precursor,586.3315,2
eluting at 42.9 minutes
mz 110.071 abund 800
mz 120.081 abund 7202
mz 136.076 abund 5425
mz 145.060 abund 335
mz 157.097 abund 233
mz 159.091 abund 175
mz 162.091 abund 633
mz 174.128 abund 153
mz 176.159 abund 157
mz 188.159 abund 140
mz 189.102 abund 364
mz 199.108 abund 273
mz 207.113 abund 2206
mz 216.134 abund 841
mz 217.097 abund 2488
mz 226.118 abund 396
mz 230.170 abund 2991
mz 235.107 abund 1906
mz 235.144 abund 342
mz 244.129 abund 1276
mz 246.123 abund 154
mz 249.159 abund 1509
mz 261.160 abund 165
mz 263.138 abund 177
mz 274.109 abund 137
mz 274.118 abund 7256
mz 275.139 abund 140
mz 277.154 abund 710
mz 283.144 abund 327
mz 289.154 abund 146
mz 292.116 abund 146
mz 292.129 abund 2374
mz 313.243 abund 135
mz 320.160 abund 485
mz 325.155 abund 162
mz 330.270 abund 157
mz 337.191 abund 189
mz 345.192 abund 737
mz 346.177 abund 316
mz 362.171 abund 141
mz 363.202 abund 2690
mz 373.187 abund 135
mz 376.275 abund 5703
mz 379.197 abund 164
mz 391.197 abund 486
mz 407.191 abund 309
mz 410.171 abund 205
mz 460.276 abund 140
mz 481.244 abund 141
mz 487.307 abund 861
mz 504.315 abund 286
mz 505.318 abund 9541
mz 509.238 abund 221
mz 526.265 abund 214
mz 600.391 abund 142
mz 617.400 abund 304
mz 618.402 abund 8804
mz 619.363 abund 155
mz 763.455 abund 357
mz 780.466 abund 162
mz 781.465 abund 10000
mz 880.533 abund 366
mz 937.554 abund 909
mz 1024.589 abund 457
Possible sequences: {"FSGVYLEK[+229.1629]": "99%"}
Modified residues: a TMT 6/10/11-plex tag on K8
Molecular formula: C53[13C]4H87N10[15N]O15
Theoretical neutral mass: 1170.6488 Da
Matched intensity: 90%
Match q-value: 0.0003
Protein match: Indolethylamine N-methyltransferase (Inmt, P40936)
Measured neutral mass: 1170.648 Da
Order not fixed by the main ion series: none
Fragment ions: F immonium = 120.081, Y immonium = 136.076, internal SG = 145.060, internal GV = 157.097, a2+ = 207.113, b2-H2O+ = 217.097, internal SGV-H2O = 226.118, cleaved tag = 230.170, b2+ = 235.107, internal VY-CO = 235.144, internal SGV = 244.129, internal YL-CO = 249.159, internal VY = 263.138, b3-H2O+ = 274.118, internal YL = 277.154, b3+ = 292.129, internal GVY = 320.160, a4+ = 363.202, b4-H2O+ = 373.187, y1+ = 376.275, b4+ = 391.197, internal SGVY = 407.191, y6-H2O++ = 460.276, y2-H2O+ = 487.307, y2+ = 505.318, y3-H2O+ = 600.391, y3+ = 618.402, y4-H2O+ = 763.455, y4+ = 781.465, y5+ = 880.533, y6+ = 937.554, y7+ = 1024.589

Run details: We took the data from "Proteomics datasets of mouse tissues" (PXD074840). organism=Mus musculus. Sample conditions: strain: C57BL/6N; sex: male and female mixed in TMT set. Proteins were subjected to digestion with trypsin. For these measurements the instrument was Orbitrap Exploris 240 and fragmentation was done by HCD.